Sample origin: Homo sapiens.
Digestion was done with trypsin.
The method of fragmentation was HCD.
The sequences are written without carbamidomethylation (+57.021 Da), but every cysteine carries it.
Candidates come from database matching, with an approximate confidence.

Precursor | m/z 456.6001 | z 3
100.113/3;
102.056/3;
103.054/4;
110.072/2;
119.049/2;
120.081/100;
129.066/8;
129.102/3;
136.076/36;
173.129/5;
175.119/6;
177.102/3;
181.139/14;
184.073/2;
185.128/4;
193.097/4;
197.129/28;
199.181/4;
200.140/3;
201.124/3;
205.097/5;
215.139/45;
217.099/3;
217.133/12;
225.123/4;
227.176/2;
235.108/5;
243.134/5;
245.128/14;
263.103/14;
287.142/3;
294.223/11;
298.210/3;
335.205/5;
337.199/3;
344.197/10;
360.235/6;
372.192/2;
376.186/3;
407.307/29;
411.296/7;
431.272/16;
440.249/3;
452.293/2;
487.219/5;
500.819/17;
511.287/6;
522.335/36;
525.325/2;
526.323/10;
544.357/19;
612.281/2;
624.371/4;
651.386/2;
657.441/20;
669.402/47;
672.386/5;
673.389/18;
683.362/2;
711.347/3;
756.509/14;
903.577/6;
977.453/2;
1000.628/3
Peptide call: FGYPFVIIAGKR
Assignment confidence: 0.99
Next best: none
Modified residues: none; Calculated monoisotopic mass: 1366.7761 Da; Explained intensity: 40%; Cleavages seen: 9 of 11; Source protein: Probable proline--tRNA ligase, mitochondrial (PARS2, Q7L3T8); Protein positions: 428-439; Precursor neutral mass: 1366.778 Da; Order not fixed by the main ion series: F1-G2, G10-K11
What each peak is:
120.081: immonium F
136.076: immonium Y
175.119: y1
177.102: a2
205.097: b2
298.210: int(IIA)
344.197: int(PFV)
360.235: y3
431.272: y4
452.293: y8^2
500.819: y9^2
544.357: y5
612.281: b5
657.441: y6
711.347: b6
756.509: y7
903.577: y8
1000.628: y9